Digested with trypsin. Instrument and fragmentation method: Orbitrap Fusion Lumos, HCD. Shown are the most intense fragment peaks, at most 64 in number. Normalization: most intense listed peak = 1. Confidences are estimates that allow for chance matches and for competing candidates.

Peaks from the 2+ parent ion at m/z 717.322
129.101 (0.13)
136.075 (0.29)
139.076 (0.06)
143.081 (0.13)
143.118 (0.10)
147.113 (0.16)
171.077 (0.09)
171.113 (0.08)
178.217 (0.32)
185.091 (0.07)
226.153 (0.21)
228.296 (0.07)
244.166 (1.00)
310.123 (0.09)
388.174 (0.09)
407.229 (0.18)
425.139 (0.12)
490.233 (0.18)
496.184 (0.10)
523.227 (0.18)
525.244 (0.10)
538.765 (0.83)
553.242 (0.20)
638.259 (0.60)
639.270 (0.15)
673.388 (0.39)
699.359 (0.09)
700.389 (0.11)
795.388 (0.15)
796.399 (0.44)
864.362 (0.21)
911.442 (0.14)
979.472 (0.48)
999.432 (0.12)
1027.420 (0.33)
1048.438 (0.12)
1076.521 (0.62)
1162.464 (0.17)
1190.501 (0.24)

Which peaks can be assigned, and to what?
mz,ion
147.113,y1 +K
244.166,y2 +P
407.229,y3 +Y
796.399,y6 +PEY
553.242,y9²⁺ +GHD
143.081,b2 +AA
523.227,b6
638.259,b7 +D
864.362,b9 +PE
1027.420,b10 +Y
129.101,y1-H2O
226.153,y2-H2O
136.075,imm Y

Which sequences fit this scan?
#1 AAADGHDPEYYPK, probability 99%

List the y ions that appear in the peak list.
y1, y2, y3, y6 and y9.

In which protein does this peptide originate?
Uncharacterized protein (I4F81_005084, A0ACC3BWU5, Pyropia yezoensis), residues 240 to 252.